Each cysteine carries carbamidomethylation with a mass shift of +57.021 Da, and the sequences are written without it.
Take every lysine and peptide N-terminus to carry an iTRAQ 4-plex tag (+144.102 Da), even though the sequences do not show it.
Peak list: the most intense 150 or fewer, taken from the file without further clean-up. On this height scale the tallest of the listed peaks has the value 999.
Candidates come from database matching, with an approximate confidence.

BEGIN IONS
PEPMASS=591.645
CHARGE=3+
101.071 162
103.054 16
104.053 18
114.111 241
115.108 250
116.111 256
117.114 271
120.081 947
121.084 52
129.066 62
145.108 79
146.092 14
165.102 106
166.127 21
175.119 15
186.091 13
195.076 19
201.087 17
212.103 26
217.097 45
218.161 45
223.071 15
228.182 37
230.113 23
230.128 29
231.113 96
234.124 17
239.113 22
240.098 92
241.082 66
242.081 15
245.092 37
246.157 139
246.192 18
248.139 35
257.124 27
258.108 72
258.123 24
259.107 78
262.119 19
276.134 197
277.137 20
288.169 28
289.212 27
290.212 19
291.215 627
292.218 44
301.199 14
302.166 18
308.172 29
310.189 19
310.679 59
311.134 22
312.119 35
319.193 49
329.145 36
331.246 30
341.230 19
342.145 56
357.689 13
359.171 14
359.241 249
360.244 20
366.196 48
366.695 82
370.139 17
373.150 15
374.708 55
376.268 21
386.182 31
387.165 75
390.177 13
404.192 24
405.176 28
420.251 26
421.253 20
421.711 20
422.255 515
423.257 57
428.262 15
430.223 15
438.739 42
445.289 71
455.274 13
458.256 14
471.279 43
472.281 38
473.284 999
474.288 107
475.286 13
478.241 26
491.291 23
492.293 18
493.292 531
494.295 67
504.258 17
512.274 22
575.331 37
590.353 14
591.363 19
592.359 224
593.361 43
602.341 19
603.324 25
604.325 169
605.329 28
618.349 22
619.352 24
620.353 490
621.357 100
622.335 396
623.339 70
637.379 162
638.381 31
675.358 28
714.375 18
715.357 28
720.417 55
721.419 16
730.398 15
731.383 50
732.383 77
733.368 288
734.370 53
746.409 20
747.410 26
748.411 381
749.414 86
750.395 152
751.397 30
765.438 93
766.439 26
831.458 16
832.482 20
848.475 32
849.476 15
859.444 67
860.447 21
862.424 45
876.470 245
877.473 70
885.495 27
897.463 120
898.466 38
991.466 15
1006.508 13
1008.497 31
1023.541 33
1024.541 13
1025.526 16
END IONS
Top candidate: TINFQQFQEAMK (99%)
Mods: only the fixed ones; Elemental formula: C74[13C]6H125N19[15N]2O22S; Theoretical neutral mass: 1771.9171 Da; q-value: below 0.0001; Protein match: Tubulin polymerization-promoting protein family member 2 (Tppp2, Q0P5Y3); Protein positions: 64-75; Organism: Mus musculus; Neutral mass: 1771.913 Da
Identified fragments: y1 at 291.215 | y2 at 422.255 | y3 at 493.292 | y4 at 622.335 | y5 at 750.395 | y6 at 897.463 | y7 at 1025.526 | b1 at 246.157 | b2 at 359.241 | b3 at 473.284 | b4 at 620.353 | b5 at 748.411 | b6 at 876.470 | b7 at 1023.541 | y4-H2O at 604.325 | y5-H2O at 732.383 | y5-NH3 at 733.368 | y5-H2O(2+) at 366.695 | y7-NH3 at 1008.497 | y7-H2O(2+) at 504.258 | b2-H2O at 341.230 | b3-H2O at 455.274 | b4-H2O at 602.341 | b4-NH3 at 603.324 | b5-H2O at 730.398 | b5-NH3 at 731.383 | b6-NH3 at 859.444 | b7-NH3 at 1006.508 | a1 at 218.161 | a2 at 331.246 | a3 at 445.289 | a4 at 592.359 | a5 at 720.417 | a6 at 848.475 | EA internal at 201.087 | QE-CO internal at 230.113 | NF-CO internal at 234.124 | QE-H2O internal at 240.098 | FQ-CO internal at 248.139 | QQ internal at 257.124 | QE internal at 258.108 | NF internal at 262.119 | FQ internal at 276.134 | QEA-H2O internal at 311.134 | QEA internal at 329.145 | FQE-H2O internal at 387.165 | NFQ internal at 390.177 | FQQ internal at 404.192 | FQE internal at 405.176 | immonium Q at 101.071 | immonium M at 104.053 | immonium F at 120.081 | whole tag at 145.108 | reporter at 114.111 | reporter at 115.108 | reporter at 116.111 | reporter at 117.114 | immonium F M+1 at 121.084 | FQ internal M+1 at 277.137 | y1 M+1 at 292.218 | b2 M+1 at 360.244 | y2 M+1 at 423.257 | b3 M+1 at 474.288 | y3 M+1 at 494.295 | a4 M+1 at 593.361 | y4-H2O M+1 at 605.329 | b4 M+1 at 621.357 | y4 M+1 at 623.339 | a5 M+1 at 721.419 | y5-NH3 M+1 at 734.370 | b5 M+1 at 749.414 | y5 M+1 at 751.397 | a6 M+1 at 849.476 | b6-NH3 M+1 at 860.447 | b6 M+1 at 877.473 | y6 M+1 at 898.466 | b7 M+1 at 1024.541

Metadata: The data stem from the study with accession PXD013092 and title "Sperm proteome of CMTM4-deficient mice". Taxon: Mus musculus. Conditions of this sample: material: sperm; itraq mix: Cmtm4 knockout and wild type. The protease here was trypsin. Instrument used: Q Exactive.